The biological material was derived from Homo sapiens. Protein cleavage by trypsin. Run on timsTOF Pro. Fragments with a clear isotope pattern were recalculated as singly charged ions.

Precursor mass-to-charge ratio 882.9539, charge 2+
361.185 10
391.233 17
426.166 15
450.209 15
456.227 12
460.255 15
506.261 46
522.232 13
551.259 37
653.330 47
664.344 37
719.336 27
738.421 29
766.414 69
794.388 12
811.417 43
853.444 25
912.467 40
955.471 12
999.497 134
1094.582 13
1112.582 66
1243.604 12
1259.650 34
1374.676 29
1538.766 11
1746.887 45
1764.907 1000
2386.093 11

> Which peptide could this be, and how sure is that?
KVYDFLSTFITSGMR
Probability correct: 0.99

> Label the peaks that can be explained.
- b3+, 391.233
- internal-YDF, 426.166
- y4+, 450.209
- b4+, 506.261
- y5+, 551.259
- b5+, 653.330
- y6+, 664.344
- a6+, 738.421
- b6+, 766.414
- y7-NH3+, 794.388
- y7+, 811.417
- b7+, 853.444
- y8+, 912.467
- y9+, 999.497
- y10-H2O+, 1094.582
- y10+, 1112.582
- y11+, 1259.650
- y12+, 1374.676
- precursor+, 1764.907

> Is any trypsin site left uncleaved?
1 in total, after K1.

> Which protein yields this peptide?
Phospholipid transfer protein (PLTP, P55058), residues 163 to 177.